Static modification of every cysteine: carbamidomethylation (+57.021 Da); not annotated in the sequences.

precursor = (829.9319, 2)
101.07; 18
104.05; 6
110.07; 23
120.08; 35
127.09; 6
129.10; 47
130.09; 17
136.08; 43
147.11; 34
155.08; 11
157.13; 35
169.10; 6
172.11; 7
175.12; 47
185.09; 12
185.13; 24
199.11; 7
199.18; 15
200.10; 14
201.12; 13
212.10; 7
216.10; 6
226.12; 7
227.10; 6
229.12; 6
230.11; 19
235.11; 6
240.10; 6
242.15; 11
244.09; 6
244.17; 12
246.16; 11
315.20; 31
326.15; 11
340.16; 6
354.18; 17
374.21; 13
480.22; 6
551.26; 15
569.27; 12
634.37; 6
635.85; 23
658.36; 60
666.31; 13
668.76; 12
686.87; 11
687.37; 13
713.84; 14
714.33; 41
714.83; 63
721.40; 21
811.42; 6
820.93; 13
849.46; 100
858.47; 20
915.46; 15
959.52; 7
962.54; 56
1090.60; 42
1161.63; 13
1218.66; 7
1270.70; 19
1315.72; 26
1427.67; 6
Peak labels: a2 (101.07), immonium F (120.08), internal GP-CO (127.09), internal GP (155.08), internal AQ-CO (172.11), y1 (175.12), internal AQ (200.10), b3-H2O (212.10), internal TGG (216.10), internal PGA (226.12), b3 (230.11), internal SF (235.11), internal QL (242.15), y2 (246.16), b5-H2O (326.15), internal PGAQ (354.18), y3 (374.21), b7-H2O (480.22), b8-H2O (551.26), b8 (569.27), y5 (634.37), y13 2+ (658.36), y14 2+ (686.87), y14 2+ M+1 (687.37), y6 (721.40), parent-H2O 2+ (820.93), y8 (849.46), y9 (962.54), y10 (1090.60), y11 (1161.63), y12 (1218.66), y13 (1315.72)
Call: GATGGPGAQLGASFLQAR
Probability correct: 99%
Modified residues: none; Monoisotopic mass: 1657.8536 Da; Protein: Ceroid-lipofuscinosis neuronal protein 6 (CLN6, Q9NWW5); Neutral mass: 1657.849 Da; Stretches of unproven order: G1-T3, G11-A12, F14-L15

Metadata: The sample analysed here came from Homo sapiens. The sample: material: bladder tissue; method: LC-MS/MS, Q Exactive HF. Spectra were acquired by HCD fragmentation.